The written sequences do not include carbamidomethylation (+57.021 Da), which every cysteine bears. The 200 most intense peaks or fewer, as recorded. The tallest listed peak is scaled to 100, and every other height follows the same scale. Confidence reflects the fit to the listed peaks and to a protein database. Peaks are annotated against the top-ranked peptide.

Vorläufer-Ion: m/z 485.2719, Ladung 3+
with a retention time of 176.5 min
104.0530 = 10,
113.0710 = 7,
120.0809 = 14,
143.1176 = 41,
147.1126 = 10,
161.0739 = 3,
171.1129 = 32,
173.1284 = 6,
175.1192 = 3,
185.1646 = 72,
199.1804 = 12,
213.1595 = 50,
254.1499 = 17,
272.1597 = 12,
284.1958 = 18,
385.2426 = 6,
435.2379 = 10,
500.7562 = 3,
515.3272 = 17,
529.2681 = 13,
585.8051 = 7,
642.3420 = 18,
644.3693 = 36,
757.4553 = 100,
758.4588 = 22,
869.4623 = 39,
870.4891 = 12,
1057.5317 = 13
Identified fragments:
| m/z | ion |
|---|---|
| 147.1126 | y1 +K |
| 642.3420 | y6 |
| 869.4623 | y9 +GGL |
| 435.2379 | y9(2+) |
| 500.7562 | y10(2+) +M |
| 1057.5317 | y11 +G |
| 529.2681 | y11(2+) |
| 585.8051 | y12(2+) +L |
| 171.1129 | b2 +IG |
| 284.1958 | b3 +I |
| 143.1176 | a2 |
| 104.0530 | immonium M |
Sequences that fit:
1. IGILGMGGLGHMGIK, probability 99%
Molecular formula: C64H112N18O16S2
Calculated monoisotopic mass: 1452.7945 Da
Precursor mass error: -0.4 ppm
Matched intensity: 35%
Bonds covered: 7 of 14
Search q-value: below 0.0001
Protein: Coniferyl alcohol dehydrogenase (calA, Q88K65)
Location: 179-193
Precursor neutral mass: 1452.794 Da
Residues whose order the peaks leave open: I1-G2, G7-L9, G10-I14

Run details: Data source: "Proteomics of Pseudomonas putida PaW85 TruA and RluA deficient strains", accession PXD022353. The sample is from Pseudomonas putida KT2440. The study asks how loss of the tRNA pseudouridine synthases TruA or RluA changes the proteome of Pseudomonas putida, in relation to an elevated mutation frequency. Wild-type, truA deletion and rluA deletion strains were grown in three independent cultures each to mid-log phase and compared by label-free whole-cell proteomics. Recorded for this sample: strain: PaW85 (KT2440 isogenic); material: whole cells; genotype: rluA deletion; medium: M9 glucose + casamino acids; time: mid-log phase. The peptides come from proteins digested with trypsin. For these measurements the instrument was LTQ Orbitrap XL.